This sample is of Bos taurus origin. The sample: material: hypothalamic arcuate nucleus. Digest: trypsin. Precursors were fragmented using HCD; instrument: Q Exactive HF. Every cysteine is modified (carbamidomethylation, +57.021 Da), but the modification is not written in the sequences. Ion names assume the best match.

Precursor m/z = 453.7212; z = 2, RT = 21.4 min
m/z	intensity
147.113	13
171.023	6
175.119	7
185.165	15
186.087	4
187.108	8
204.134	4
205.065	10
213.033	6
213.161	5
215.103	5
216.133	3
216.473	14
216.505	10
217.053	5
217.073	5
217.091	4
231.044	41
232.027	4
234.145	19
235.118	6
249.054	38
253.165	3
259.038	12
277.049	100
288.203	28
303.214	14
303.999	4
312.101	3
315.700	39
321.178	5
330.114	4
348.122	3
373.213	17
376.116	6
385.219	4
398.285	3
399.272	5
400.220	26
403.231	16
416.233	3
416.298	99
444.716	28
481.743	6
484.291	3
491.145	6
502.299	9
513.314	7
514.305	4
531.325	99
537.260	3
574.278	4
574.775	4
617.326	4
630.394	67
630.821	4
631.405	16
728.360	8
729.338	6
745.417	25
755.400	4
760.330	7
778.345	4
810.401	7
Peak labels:
- 175.119: y1
- 303.214: y2
- 348.122: a3
- 376.116: b3
- 398.285: y3-H2O
- 399.272: y3-NH3
- 416.298: y3
- 444.716: p-H2O²⁺
- 491.145: b4
- 513.314: y4-H2O
- 531.325: y4
Top candidate: [Acetyl]-M[Oxidation]ADDLKR
Conf.: 95%
Modified residues: acetylation on the N-terminus and oxidation on M1
Chemical formula: C36H63N11O14S
Calculated mass: 905.4277 Da
Precursor error: +0.2 ppm
Matched intensity: 29%
Bond coverage: 4 of 6
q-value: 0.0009
Species: Bos taurus
Neutral mass: 905.428 Da